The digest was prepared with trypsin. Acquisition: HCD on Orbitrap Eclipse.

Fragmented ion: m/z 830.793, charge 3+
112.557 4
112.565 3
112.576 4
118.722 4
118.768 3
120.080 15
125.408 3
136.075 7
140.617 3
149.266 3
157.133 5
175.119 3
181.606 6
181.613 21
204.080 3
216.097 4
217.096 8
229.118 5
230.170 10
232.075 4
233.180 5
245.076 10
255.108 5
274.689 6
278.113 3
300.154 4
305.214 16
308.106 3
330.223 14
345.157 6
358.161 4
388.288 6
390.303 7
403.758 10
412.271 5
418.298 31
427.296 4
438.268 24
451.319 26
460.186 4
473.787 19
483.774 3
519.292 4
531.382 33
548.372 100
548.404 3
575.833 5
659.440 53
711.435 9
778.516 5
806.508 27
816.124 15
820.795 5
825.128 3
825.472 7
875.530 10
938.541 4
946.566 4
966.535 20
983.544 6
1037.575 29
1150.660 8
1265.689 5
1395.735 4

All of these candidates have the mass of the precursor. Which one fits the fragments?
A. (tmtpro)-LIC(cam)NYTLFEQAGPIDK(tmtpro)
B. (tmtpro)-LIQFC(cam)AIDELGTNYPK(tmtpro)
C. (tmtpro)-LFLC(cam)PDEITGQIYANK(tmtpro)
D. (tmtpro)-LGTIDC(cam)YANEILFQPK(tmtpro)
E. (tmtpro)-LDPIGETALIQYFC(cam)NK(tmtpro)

Answer: B ((tmtpro)-LIQFC(cam)AIDELGTNYPK(tmtpro)). A count of matched b and y ions gives 3 for A, 14 for B, 2 for C, 4 for D and 2 for E.

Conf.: high, 99%
Peak assignments: 451.319 is y1 | 548.372 is y2 | 274.689 is y2++ | 711.435 is y3 | 825.472 is y4 | 983.544 is y6 | 418.298 is b1 | 531.382 is b2 | 659.440 is b3 | 806.508 is b4 | 966.535 is b5 | 1037.575 is b6 | 1150.660 is b7 | 1265.689 is b8 | 390.303 is a1 | 778.516 is a4 | 938.541 is a5 | 204.080 is int. C(cam)A-CO | 216.097 is int. TN | 229.118 is int. ID | 232.075 is int. C(cam)A | 245.076 is int. DE | 278.113 is int. NY | 300.154 is int. AID | 308.106 is int. FC(cam) | 345.157 is int. C(cam)AI | 358.161 is int. IDE | 460.186 is int. C(cam)AID | 120.080 is F immonium | 136.075 is Y immonium | 305.214 is intact tag